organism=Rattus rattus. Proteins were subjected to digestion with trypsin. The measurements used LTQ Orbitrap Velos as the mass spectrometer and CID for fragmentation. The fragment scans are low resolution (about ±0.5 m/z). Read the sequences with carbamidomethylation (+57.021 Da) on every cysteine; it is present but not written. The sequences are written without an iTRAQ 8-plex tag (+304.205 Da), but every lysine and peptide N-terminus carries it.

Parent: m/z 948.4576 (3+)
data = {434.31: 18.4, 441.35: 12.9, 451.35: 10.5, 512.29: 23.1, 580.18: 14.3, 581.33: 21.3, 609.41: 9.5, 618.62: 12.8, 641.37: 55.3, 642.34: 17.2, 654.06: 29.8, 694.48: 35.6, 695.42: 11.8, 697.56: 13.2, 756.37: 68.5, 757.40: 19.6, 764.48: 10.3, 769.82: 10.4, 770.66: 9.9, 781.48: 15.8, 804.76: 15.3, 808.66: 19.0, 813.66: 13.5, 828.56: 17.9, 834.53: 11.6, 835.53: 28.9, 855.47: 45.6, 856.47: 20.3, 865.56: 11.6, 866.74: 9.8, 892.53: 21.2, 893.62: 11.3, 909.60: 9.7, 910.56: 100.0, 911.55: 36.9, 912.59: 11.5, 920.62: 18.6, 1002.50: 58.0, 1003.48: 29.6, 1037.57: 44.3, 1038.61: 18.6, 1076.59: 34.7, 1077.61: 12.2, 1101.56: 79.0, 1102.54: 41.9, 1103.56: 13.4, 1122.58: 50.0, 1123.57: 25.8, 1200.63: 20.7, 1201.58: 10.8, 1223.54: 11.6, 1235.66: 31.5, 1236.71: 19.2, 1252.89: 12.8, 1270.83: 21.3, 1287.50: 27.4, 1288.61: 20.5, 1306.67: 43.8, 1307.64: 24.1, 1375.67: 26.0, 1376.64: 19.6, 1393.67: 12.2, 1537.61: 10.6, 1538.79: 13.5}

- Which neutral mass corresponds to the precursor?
  Mass (neutral) 2842.351 Da, computed as (m/z − 1.00728) × 3.

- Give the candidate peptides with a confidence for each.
  EFLSEPDLASYSVVM[+15.9949]VDEAHER (confident)

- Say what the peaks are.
  * 910.56 = b5
* 1101.56 = y9
* 756.37 = y6
* 1002.50 = y8
* 641.37 = y5
* 1122.58 = b7
* 855.47 = y7
* 1306.67 = b9
* 1102.54 = y9+i
* 911.55 = b5+i
* 694.48 = b3
* 1235.66 = b8
* 1003.48 = y8+i
* 1287.50 = y11
* 1375.67 = b10-H2O
* 1123.57 = b7+i
* 1307.64 = b9+i
* 512.29 = y4
* 581.33 = b2
* 1270.83 = b20²⁺
* 892.53 = b5-H2O
* 1200.63 = y10
* 1288.61 = y11+i
* 856.47 = y7+i
* 1376.64 = b10-H2O+i
* 757.40 = y6+i
* 1236.71 = b8+i
* 434.31 = b1
* 642.34 = y5+i
* 781.48 = b4
* 1538.79 = b11-H2O
* 813.66 = b12-H2O²⁺
* 441.35 = y3
* 1393.67 = b10
* 695.42 = b3+i
* 893.62 = b5-H2O+i
* 1201.58 = y10+i
* 1537.61 = y13